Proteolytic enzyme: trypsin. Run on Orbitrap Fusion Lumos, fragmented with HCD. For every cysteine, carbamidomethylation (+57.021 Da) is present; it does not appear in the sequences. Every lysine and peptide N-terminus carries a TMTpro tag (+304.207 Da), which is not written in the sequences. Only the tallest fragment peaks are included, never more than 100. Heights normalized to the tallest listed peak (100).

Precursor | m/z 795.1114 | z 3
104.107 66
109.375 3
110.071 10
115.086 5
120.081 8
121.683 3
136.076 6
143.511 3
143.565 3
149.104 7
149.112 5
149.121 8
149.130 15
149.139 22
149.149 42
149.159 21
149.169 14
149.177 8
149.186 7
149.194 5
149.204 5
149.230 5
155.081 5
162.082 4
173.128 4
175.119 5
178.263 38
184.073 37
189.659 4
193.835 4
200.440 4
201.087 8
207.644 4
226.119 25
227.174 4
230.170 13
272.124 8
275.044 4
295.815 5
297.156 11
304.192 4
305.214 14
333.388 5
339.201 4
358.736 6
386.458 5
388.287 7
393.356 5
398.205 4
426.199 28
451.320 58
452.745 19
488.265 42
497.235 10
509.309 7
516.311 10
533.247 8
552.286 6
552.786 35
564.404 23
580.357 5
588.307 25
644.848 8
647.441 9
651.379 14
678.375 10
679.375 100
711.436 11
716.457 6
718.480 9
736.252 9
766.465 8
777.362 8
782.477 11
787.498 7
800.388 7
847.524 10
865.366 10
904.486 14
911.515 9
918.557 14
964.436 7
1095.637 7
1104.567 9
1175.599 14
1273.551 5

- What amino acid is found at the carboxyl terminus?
  That is lysine (K).

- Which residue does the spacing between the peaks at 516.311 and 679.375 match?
  The gap equals 163.064 and corresponds to tyrosine (Y), which has a residue mass of 163.063.

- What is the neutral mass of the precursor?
  A neutral mass of 2382.312 Da follows from (m/z − 1.00728) × 3.

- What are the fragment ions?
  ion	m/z
immonium Y	136.076
int AEA	272.124
int PQA	297.156
whole tag	305.214
int PQAE	426.199
y1	451.320
int PQAEA	497.235
b3	516.311
y2	564.404
y3-CH4SO	647.441
a4	651.379
b4	679.375
y3	711.436
y4-CH4SO	718.480
y4	782.477
y5-CH4SO	847.524
b6	904.486
y5	911.515
y6-CH4SO	918.557
y7	1095.637
b8	1104.567
b9	1175.599

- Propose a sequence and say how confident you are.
  GPGYPQAEALLAEAM(ox)LK
Confidence in the match: 99%
Competing matches: n/a